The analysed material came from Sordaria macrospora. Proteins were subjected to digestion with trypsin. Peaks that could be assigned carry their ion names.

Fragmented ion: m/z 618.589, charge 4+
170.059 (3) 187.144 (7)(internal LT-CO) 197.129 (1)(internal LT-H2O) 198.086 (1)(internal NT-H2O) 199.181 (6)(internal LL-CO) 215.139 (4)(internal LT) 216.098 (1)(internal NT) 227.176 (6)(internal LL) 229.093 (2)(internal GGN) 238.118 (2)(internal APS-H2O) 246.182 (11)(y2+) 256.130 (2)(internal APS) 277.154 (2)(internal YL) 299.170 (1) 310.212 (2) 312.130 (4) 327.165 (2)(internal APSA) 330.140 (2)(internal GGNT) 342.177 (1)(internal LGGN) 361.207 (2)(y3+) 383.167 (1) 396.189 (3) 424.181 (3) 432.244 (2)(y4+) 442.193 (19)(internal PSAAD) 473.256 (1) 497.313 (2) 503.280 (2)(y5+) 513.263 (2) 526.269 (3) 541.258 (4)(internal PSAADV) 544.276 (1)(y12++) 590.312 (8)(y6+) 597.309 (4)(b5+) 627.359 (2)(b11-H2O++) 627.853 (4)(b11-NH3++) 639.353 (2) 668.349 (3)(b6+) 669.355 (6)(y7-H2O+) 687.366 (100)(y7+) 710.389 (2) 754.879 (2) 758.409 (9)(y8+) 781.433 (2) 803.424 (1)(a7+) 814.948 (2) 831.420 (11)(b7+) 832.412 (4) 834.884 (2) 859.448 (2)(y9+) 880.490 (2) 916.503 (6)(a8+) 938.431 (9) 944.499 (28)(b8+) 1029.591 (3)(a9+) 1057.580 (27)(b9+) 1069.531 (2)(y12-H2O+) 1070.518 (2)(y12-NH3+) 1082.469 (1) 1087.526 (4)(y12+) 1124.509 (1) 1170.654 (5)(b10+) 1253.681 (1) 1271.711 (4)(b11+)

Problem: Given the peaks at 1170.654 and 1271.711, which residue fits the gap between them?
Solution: The two peaks differ by 101.057; this matches threonine (T), residue mass 101.048.

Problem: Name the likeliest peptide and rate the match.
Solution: M(+15.99)KHLAAYLLLTLGGNTAPSAADVK (prob. 0.99)

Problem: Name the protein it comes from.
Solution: 60S acidic ribosomal protein P2 (SMACR_00256, A0A8S9A4E6), residues 1 to 24.

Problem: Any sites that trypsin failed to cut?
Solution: Yes, 1; the enzyme did not cut after K2.